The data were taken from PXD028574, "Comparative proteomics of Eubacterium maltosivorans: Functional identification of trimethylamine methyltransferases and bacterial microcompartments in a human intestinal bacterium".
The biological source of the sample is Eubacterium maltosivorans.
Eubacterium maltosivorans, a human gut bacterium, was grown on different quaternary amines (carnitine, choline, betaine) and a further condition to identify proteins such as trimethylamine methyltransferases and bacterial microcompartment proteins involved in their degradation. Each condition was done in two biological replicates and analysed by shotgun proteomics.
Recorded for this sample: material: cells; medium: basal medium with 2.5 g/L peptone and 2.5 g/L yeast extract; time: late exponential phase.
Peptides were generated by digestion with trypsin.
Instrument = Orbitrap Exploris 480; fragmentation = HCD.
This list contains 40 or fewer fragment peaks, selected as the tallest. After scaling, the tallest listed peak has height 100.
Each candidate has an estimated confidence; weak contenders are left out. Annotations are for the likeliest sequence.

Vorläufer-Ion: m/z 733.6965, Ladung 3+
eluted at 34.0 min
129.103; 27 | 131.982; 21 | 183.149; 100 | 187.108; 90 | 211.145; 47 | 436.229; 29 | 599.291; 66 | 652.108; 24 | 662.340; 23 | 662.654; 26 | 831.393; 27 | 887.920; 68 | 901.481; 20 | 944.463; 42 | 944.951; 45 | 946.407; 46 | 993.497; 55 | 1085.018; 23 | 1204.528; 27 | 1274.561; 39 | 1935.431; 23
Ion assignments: 436.229 = y3 | 599.291 = y4 | 946.407 = y7 | 887.920 = y16^2 | 944.463 = y17^2 | 187.108 = a2 | 183.149 = internal PL-28 | 211.145 = internal PL
Likeliest peptide: DVPLSTALKADAADTMYFNR
Probability correct: 90%
Modified residues: none | Mass error: -0.0 ppm | Intensity explained: 56% | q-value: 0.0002 | Protein match: Peptidase M16 (CPZ25_006510, A0A4P9C6H6) | Protein positions: 893-912 | Protein's organism: Eubacterium maltosivorans | Neutral mass: 2198.068 Da | Residues whose order the peaks leave open: D1-P3, S5-A13, D14-M16, F18-R20